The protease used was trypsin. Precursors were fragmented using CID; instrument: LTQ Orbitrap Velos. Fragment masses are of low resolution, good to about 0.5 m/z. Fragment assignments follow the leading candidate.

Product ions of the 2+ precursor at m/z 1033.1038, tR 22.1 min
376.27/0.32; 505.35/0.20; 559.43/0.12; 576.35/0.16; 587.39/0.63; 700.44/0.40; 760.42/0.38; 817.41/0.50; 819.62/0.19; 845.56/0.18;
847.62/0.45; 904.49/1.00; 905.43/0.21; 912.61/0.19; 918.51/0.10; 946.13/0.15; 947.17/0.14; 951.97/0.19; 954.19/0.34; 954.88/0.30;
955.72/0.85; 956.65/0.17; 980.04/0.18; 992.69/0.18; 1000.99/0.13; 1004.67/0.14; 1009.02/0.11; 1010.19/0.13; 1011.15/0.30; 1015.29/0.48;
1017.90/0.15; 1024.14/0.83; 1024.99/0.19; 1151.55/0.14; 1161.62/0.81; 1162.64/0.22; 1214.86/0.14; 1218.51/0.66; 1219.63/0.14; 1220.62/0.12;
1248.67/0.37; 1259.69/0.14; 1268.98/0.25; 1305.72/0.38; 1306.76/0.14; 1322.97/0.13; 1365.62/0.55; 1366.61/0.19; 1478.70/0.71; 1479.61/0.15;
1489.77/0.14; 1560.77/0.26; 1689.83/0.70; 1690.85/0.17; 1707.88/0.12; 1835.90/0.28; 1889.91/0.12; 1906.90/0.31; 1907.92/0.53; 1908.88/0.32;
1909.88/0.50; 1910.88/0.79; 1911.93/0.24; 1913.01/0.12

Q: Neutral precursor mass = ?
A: Applying (m/z − 1.00728) × 2 yields 2064.193 Da.

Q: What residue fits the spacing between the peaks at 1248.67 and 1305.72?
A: Subtraction gives 57.05, which matches the residue mass of glycine (G) (57.02).

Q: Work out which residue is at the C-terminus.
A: Lysine, symbol K.

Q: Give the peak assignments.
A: y1 +K(tmt) (376.27); y2 +E (505.35); y3 +A (576.35); y5 +PS (760.42); y6 +G (817.41); y10 (1218.51); y11 +F (1365.62); y12 +L (1478.70); b1 +(tmt)-K(tmt) (587.39); b2 +L (700.44); b3 +F (847.62); b7 (1248.67); b8 +G (1305.72); b10 +PS (1489.77); b11 +A (1560.77); b12 +E (1689.83); b12^2 (845.56); a1 (559.43); a3 (819.62); a5 (1004.67); y7 or b4 (904.49); y9 or b6 (1161.62); p-18^2 (1024.14); y10 iso1 (1219.63); b8 iso1 (1306.76); y11 iso1 (1366.61); y12 iso1 (1479.61); b12 iso1 (1690.85)

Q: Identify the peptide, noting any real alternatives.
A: (tmt)-K(tmt)LFGQESGPSAEK(tmt) (confidence 0.99)

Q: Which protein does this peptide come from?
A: FUN14 domain-containing protein 2 (Fundc2, Q9D6K8), residues 30 to 42.

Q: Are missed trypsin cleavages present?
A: The missed-cleavage count is 1, with no cut after K1.

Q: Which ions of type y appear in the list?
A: y1, y2, y3, y5, y6, y10, y11 and y12.

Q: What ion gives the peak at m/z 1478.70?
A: The annotation at m/z 1478.70 is y12, which stands for the last 12 residues (LFGQESGPSAEK), charge 1+.